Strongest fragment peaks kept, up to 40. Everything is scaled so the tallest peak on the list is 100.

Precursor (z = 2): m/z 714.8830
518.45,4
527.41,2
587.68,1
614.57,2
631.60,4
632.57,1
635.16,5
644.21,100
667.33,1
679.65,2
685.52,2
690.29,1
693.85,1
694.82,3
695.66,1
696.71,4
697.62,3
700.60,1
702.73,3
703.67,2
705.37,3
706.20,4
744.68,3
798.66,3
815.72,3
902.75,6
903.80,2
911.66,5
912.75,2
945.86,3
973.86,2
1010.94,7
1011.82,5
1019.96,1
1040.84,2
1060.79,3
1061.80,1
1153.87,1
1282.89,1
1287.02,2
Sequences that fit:
* AAPESASALLELEK	99%
PTMs: none | Intensity explained: 73% | Neutral mass: 1427.751 Da | Cleavage: one end was not made by the enzyme
Assigned peaks: 518.45 [y4]; 631.60 [y5]; 744.68 [y6]; 815.72 [y7]; 902.75 [y8]; 973.86 [y9]; 1060.79 [y10]; 644.21 [y12(2+)]; 679.65 [y13(2+)]; 527.41 [b6]; 685.52 [b8]; 911.66 [b10]; 1153.87 [b12]; 1282.89 [b13]; 706.20 [parent-H2O(2+)]; 632.57 [y5 13C]; 903.80 [y8 13C]; 912.75 [b10 13C]; 1061.80 [y10 13C]

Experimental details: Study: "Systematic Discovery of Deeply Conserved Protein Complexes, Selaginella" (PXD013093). Biological source: Selaginella moellendorffii. Conditions of this sample: run type: fraction series; material: green tissue; extract: native protein extract, size exclusion chromatography; fraction: SEC fraction 23. Protease: trypsin. Measured on Orbitrap Fusion Lumos. Low-resolution MS/MS; allow 0.5 m/z on fragment masses.